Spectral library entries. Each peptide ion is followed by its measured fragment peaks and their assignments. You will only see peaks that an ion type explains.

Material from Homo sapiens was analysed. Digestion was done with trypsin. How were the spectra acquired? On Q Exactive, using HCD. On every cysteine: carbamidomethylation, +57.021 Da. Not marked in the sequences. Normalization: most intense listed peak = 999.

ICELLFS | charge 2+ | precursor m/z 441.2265
253.119 ; intensité 220 (y2)
274.121 ; intensité 165 (b2)
403.165 ; intensité 999 (b3)
516.251 ; intensité 553 (b4)
Match probability: 0.90

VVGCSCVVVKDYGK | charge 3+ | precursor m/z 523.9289
199.144 ; intensité 279 (b2)
204.135 ; intensité 194 (y2)
367.198 ; intensité 393 (y3)
482.225 ; intensité 269 (y4)
577.799 ; intensité 200 (y10++)
610.322 ; intensité 345 (y5)
686.324 ; intensité 999 (y12++)
709.390 ; intensité 387 (y6)
735.860 ; intensité 231 (y13++)
808.458 ; intensité 488 (y7)
907.532 ; intensité 238 (y8)
1154.589 ; intensité 308 (y10)
Match probability: 0.99

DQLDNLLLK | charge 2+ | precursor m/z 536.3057
216.098 ; intensité 121 (a2)
226.083 ; intensité 168 (b2-H2O)
227.066 ; intensité 237 (b2-NH3)
244.093 ; intensité 692 (b2)
260.197 ; intensité 302 (y2)
343.162 ; intensité 289 (internal-LDN)
373.281 ; intensité 172 (y3)
456.246 ; intensité 309 (internal-LDNL)
486.365 ; intensité 92 (y4)
600.409 ; intensité 219 (y5)
715.436 ; intensité 669 (y6)
828.520 ; intensité 999 (y7)
939.557 ; intensité 107 (y8-NH3)
Match probability: 0.99